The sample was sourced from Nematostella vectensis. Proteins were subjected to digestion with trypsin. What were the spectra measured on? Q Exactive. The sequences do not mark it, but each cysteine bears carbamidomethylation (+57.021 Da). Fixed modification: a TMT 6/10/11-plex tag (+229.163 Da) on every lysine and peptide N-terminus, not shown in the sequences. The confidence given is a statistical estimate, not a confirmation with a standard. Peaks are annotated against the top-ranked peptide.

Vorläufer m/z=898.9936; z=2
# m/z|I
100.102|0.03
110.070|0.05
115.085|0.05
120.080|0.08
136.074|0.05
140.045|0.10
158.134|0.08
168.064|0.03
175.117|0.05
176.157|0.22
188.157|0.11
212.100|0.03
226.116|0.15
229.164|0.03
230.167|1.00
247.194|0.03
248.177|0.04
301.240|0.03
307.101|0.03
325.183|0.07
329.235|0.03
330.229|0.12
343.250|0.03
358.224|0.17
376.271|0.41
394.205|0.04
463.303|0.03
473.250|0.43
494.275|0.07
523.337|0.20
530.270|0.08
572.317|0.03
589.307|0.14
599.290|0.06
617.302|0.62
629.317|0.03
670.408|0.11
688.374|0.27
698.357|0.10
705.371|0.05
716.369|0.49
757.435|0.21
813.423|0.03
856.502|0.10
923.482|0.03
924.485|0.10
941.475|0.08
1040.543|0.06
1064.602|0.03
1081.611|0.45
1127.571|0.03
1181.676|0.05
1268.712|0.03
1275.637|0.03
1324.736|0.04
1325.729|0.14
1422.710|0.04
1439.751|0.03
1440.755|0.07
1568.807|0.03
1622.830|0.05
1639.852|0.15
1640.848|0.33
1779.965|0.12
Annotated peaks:
120.080: immonium F
226.116: internal PQ
230.167: intact tag
325.183: internal VPQ
330.229: a1
358.224: b1
376.271: y1
473.250: b2
523.337: y2
530.270: b3
589.307: a4
599.290: b4-H2O
617.302: b4
670.408: y3
688.374: a5
698.357: b5-H2O
716.369: b5
757.435: y4
813.423: b6
856.502: y5
941.475: b7
1040.543: b8
1081.611: y7
1127.571: b9
1324.736: y10
1439.751: y11
First choice: QDGSVPQVSFFK
Certainty: secure
Modified residues: only the fixed ones
Molecular formula: C77[13C]8H131N17[15N]2O23
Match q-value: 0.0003
Protein: C2 domain-containing protein (NEMVEDRAFT_v1g86315, A7RLZ1)
Precursor neutral mass: 1795.973 Da